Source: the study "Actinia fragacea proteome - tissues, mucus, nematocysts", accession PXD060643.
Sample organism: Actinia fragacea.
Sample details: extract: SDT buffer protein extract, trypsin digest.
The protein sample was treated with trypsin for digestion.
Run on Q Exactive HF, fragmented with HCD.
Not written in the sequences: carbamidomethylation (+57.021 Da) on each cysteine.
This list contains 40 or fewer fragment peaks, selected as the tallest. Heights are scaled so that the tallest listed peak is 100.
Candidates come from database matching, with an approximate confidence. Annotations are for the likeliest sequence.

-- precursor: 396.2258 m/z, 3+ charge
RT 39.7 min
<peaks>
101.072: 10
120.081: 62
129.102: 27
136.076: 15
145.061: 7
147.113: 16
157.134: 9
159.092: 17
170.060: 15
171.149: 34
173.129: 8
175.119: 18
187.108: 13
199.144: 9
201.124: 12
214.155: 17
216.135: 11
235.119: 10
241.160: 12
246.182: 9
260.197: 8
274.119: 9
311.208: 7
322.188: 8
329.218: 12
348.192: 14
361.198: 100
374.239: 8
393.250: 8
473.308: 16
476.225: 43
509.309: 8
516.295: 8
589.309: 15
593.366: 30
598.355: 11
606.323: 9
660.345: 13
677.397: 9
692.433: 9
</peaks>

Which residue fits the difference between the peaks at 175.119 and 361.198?
The observed gap, 186.079, agrees with the residue mass of tryptophan (W), 186.079.

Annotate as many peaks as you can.
159.092 imm. W
175.119 y1
216.135 b2
311.208 b3-H2O
329.218 b3
361.198 y2
476.225 y3
509.309 b5-H2O
589.309 y4
598.355 b6
660.345 y5

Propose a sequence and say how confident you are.
- SKLPTALDWR, 0.99

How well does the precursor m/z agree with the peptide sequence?
The theoretical m/z is 396.2241, which gives an error of +4.2 ppm.

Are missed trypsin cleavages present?
It contains 1, located after K2.